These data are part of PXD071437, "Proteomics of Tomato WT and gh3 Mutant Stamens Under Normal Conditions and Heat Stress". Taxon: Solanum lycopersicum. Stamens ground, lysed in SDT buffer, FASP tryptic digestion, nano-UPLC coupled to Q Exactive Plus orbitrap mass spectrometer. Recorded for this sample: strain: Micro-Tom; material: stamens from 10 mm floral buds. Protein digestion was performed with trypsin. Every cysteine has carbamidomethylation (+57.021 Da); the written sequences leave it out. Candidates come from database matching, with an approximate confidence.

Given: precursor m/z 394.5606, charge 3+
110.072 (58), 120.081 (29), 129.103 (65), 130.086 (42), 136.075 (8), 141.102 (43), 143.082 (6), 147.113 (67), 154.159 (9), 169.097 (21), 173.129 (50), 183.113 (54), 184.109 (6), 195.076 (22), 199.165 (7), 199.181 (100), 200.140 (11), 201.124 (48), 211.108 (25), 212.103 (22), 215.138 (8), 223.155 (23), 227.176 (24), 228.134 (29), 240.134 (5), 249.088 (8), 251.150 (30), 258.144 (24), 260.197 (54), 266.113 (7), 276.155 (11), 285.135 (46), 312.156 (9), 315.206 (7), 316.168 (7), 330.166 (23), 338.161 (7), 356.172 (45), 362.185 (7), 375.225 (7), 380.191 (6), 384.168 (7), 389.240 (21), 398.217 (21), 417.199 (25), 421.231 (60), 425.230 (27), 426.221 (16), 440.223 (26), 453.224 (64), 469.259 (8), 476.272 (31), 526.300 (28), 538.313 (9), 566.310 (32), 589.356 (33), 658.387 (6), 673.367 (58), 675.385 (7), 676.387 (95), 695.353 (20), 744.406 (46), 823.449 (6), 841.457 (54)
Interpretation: ILNPAFHIEK
Confidence: 90%
Other possibilities: IINPAFHLEK (10%)
These differ only by I and L, which have the same mass.
Calculated mass: 1180.6604 Da; Error: -0.4 ppm; Explained intensity: 51%; Neutral mass: 1180.660 Da; Order not shown by the fragments: none
Labelled peaks, assuming the first: 199.18 a2; 147.11 y1; 129.10 y1-18; 453.22 internal-PAFH; 421.23 y7^2; 110.07 Imm-H; 673.37 y5; 841.46 y7; 744.41 y6; 356.17 internal-AFH; 130.09 y1-17; 566.31 internal-PAFHI; 120.08 Imm-F; 526.30 y4; 227.18 b2; 258.14 y2-18; 389.24 y3; 398.22 internal-FHI; 695.35 internal-PAFHIE; 276.16 y2; 469.26 internal-AFHI; 362.19 internal-HIE-18; 316.17 internal-PAF; 380.19 internal-HIE; 823.45 y7-18